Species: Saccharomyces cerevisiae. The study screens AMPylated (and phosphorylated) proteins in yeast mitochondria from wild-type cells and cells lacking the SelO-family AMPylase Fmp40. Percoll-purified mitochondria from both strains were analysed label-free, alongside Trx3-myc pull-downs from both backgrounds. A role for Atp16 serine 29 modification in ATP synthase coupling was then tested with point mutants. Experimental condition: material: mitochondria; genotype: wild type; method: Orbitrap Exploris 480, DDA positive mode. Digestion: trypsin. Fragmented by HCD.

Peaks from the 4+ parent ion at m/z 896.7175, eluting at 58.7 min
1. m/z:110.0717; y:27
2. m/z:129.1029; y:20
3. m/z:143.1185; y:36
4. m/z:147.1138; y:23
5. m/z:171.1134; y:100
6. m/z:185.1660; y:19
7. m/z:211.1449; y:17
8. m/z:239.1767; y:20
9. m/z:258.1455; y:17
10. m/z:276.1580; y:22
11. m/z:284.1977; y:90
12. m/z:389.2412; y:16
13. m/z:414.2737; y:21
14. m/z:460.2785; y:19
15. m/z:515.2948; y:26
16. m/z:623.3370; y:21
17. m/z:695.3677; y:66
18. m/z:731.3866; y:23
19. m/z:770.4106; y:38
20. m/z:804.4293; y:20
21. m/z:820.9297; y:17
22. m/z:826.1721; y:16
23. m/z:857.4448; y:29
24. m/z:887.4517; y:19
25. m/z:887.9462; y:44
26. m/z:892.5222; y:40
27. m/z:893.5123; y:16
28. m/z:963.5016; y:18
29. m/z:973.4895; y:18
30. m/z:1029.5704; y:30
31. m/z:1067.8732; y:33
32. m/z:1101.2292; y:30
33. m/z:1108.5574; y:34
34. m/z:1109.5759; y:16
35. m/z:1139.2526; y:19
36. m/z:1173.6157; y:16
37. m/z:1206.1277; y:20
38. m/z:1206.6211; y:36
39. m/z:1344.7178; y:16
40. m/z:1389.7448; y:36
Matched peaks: 147.1138 -> y1 +K, 276.1580 -> y2 +E, 389.2412 -> y3 +L, 460.2785 -> y4 +A, 623.3370 -> y5 +Y, 892.5222 -> y8 +GLV, 1029.5704 -> y9 +H, 515.2948 -> y9++, 1344.7178 -> y12 +TDV, 887.9462 -> y16++, 1206.1277 -> y23++, 804.4293 -> y23+++, 1067.8732 -> y31+++, 171.1134 -> b2 +VA, 284.1977 -> b3 +L, 1173.6157 -> b12, 129.1029 -> y1-H2O, 258.1455 -> y2-H2O, 143.1185 -> a2, 211.1449 -> PL internal, 110.0717 -> immonium H, 1206.6211 -> y23++ isotope
Top hit: VALVGDAAHTTHPLAGQGLNMGQTDVHGLVYALEK
Estimated probability: 0.90
Modifications: none
Molecular formula: C157H251N45O49S
Theoretical neutral mass: 3582.8253 Da
Bond coverage: 13 of 34
Source protein: Ubiquinone biosynthesis monooxygenase COQ6, mitochondrial (COQ6, P53318)
Position in protein: 369-403
Neutral mass: 3582.841 Da